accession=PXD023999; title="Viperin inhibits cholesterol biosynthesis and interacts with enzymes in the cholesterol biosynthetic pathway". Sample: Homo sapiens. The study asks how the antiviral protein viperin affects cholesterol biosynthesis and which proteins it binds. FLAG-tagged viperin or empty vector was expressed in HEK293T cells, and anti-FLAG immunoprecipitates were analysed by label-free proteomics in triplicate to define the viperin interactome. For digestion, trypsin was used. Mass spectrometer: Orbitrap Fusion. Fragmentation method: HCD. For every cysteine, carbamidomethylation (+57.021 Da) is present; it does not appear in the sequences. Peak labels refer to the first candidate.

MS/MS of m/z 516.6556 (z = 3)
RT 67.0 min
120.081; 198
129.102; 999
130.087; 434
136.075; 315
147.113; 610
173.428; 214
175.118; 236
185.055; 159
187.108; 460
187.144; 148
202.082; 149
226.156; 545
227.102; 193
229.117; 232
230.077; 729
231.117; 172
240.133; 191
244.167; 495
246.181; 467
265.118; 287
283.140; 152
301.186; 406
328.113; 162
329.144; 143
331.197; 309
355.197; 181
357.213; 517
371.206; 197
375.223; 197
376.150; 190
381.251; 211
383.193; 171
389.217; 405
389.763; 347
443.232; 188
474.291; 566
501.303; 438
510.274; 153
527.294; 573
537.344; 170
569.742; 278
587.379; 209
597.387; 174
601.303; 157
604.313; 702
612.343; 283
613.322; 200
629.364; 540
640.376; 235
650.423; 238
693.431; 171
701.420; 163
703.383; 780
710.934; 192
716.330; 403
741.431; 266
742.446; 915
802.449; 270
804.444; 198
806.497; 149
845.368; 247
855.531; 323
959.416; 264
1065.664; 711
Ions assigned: 147.113 y1 +K | 244.167 y2 +P | 301.186 y3 +G | 501.303 y5 +SL | 629.364 y6 +Q | 742.446 y7 +L | 855.531 y8 +I | 1065.664 y10 +PL | 597.387 y11^2+ +K | 226.156 b2 +KP | 355.197 b3 +E | 693.431 b6 +KPL | 701.420 b13^2+ | 129.102 y1-H2O | 130.087 y1-NH3 | 612.343 y6-NH3
Putative peptide: KPEKPLILQSLGPK (99%)
Intensity explained: 35%
Bond coverage: 10 of 13
Organism: Homo sapiens
Observed mass: 1546.945 Da
Order taken from the database: K1-P2, P5-L6, S10-L11